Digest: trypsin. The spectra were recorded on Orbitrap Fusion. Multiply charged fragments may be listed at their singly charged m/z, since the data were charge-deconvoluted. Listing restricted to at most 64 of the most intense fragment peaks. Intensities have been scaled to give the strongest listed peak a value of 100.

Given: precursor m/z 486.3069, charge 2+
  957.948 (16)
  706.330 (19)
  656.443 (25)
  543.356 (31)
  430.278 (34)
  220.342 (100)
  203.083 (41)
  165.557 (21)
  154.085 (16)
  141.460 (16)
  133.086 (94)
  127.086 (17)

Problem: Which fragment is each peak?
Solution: 430.278 (y4); 543.356 (y5); 656.443 (y6); 203.083 (b2)

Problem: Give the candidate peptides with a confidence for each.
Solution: {"AMLLLALAR": "99%"}